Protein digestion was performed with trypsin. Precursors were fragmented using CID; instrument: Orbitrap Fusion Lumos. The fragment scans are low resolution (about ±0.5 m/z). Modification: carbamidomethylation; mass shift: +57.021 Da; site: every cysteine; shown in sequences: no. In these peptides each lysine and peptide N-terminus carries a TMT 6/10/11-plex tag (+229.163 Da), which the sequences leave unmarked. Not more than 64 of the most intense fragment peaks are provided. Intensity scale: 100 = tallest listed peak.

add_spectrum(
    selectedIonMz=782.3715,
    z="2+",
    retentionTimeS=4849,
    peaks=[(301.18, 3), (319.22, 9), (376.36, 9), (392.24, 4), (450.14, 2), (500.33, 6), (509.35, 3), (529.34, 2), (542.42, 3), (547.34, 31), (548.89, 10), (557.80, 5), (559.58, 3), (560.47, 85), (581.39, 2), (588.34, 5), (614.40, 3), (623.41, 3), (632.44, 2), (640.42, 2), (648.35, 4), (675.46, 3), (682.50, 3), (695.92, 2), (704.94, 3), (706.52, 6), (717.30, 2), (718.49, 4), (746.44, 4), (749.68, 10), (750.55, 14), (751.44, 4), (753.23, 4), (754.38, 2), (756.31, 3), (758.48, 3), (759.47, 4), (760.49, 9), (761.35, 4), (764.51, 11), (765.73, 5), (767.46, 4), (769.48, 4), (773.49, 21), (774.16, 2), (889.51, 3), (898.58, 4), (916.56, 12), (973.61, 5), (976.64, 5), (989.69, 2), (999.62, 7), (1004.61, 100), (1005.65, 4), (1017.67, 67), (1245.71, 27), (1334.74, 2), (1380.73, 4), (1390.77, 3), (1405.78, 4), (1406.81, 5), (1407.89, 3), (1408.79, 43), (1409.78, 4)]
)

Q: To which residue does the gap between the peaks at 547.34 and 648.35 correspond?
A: Peak-to-peak difference 101.01; matches threonine (T), residue mass 101.05.

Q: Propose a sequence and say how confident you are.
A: TYSTSFTPMYH (99%)

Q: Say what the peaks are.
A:
* 301.18 = y2-18
* 319.22 = y2
* 450.14 = y3
* 529.34 = y4-18
* 547.34 = y4
* 581.39 = b3
* 648.35 = y5
* 682.50 = b4
* 769.48 = b5
* 773.49 = precursor-18^2
* 898.58 = b6-18
* 916.56 = b6
* 999.62 = b7-18
* 1017.67 = b7
* 1245.71 = b9
* 1380.73 = a10
* 1390.77 = b10-18
* 1408.79 = b10
* 1409.78 = b10 isotope

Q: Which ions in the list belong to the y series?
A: y2, y3, y4 and y5.

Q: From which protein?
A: Glutathione reductase, mitochondrial (GSR, P00390), residues 442 to 452.

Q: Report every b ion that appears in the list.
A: b3, b4, b5, b6, b7, b9 and b10.